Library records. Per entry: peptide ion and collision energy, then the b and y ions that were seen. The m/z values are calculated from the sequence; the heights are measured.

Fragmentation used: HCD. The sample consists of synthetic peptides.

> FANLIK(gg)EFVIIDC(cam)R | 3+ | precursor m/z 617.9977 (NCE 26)
175.1190 10 y1
219.1128 15 b2
333.1557 16 b3
335.1496 20 y2
338.6760 19 y5²⁺
446.2398 26 b4
450.1765 34 y3
559.3239 24 b5
563.2606 61 y4
588.8242 13 b9²⁺
647.3347 15 y9²⁺
676.3447 100 y5
703.8766 25 y10²⁺
775.4131 33 y6
817.4402 24 y12²⁺
1077.5728 20 b8
1176.6411 17 b9

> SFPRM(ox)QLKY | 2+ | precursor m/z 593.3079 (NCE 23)
182.0812 9 y1
235.1077 28 b2
310.1761 35 y2
382.1814 7 b6²⁺
423.2602 7 y3
438.7234 11 b7²⁺
476.2577 91 y7²⁺
488.2616 2 b4
502.7709 61 b8²⁺
549.7919 4 y8²⁺
763.3556 17 b6
876.4396 100 b7
951.5081 41 y7
1004.5346 7 b8

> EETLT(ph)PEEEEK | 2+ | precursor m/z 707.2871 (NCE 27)
147.1128 5 y1
259.0925 16 b2
276.1554 8 y2
360.1401 13 b3
380.6716 1 y6²⁺
405.1980 6 y3
473.2242 2 b4
527.7206 6 y8²⁺
534.2406 9 y4
578.2445 19 y9²⁺
663.2832 5 y5
760.3359 100 y6
941.3500 32 y7
1054.4340 13 y8
1155.4817 21 y9

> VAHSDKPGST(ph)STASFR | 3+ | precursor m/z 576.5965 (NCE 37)
171.1128 16 b2
175.1190 35 y1
308.1717 42 b3
322.1874 11 y2
395.2037 7 b4
409.2194 28 y3
440.2196 6 b9²⁺
480.2565 49 y4
510.2307 21 b5
545.7319 18 y10²⁺
581.3042 52 y5
609.7794 12 y11²⁺
668.3362 100 y6
710.8088 21 y13²⁺
1090.4564 24 y10